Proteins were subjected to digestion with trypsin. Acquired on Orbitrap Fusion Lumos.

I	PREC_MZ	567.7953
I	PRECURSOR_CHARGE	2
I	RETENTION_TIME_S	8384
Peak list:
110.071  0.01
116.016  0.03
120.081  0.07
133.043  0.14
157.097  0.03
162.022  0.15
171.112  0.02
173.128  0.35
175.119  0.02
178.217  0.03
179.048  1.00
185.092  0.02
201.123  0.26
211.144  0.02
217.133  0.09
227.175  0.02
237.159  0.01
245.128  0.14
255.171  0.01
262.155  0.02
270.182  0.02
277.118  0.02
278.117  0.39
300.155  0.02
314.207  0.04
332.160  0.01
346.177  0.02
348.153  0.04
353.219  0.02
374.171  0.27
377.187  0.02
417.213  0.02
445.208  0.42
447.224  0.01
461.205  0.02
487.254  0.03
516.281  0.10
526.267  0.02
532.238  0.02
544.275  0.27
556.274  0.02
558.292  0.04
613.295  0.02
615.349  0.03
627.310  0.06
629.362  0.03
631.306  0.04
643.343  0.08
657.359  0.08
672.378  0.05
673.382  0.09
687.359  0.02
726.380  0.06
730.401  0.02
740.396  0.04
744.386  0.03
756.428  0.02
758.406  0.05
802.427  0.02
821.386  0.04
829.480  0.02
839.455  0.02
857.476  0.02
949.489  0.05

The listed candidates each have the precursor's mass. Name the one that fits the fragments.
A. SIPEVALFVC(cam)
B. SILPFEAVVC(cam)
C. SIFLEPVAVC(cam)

It is B, SILPFEAVVC(cam). b and y ions matched to peaks: 4 for A, 8 for B and 5 for C.

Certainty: 99%
What each peak is: 179.048 y1+ | 445.208 internal PFEA | 278.117 y2+ | 173.128 a2+ | 544.275 internal PFEAV | 374.171 internal PFE | 201.123 b2+ | 245.128 internal PF | 133.043 immonium C(cam) | 217.133 internal PF-CO | 643.343 internal PFEAVV | 120.081 immonium F | 758.406 b7+ | 314.207 b3+ | 740.396 b7-H2O+ | 821.386 y7+ | 348.153 internal FEA | 487.254 internal LPFE | 300.155 internal EAV | 211.144 internal LP | 829.480 a8+ | 171.112 internal AV | 857.476 b8+ | 377.187 y3+ | 270.182 internal AVV | 227.175 internal IL | 277.118 internal FE | 447.224 internal FEAV